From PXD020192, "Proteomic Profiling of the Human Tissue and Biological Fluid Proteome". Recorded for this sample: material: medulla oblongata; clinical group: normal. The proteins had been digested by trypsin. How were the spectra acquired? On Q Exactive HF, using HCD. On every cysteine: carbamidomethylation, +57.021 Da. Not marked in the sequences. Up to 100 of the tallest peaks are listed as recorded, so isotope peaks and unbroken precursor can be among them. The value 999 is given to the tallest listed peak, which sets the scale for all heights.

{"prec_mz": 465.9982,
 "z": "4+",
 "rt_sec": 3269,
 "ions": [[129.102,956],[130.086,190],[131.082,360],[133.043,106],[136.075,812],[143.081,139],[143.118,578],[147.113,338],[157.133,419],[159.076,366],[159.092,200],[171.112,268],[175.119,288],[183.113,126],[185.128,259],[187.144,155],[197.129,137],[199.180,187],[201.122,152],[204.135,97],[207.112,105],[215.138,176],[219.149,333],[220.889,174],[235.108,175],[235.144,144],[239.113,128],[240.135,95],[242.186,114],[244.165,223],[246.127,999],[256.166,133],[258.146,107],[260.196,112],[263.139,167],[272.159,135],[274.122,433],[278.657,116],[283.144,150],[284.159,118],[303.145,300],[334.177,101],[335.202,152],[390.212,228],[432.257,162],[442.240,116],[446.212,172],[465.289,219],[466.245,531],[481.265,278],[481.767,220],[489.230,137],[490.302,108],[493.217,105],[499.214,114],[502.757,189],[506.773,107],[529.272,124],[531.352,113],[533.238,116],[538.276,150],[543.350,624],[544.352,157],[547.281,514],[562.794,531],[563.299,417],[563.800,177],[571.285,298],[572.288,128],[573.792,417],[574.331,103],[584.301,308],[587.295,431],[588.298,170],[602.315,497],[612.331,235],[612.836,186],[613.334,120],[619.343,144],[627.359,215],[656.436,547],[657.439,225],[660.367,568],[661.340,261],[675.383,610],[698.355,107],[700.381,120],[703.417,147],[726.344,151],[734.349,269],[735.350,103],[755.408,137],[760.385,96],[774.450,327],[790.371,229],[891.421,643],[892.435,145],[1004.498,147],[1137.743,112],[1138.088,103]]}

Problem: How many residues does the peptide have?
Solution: 17 residues long.

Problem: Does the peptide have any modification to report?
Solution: No modifications to list.

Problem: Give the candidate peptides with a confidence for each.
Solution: LKSDGTIAAITEKETHF, probability 99%

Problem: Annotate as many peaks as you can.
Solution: 242.186 (b2) | 303.145 (y2) | 446.212 (y7^2+) | 502.757 (y8^2+) | 529.272 (y9-18^2+) | 533.238 (y4) | 538.276 (y9^2+) | 573.792 (y10^2+) | 584.301 (b6-18) | 602.315 (b6) | 661.340 (y5) | 790.371 (y6) | 891.421 (y7) | 1004.498 (y8)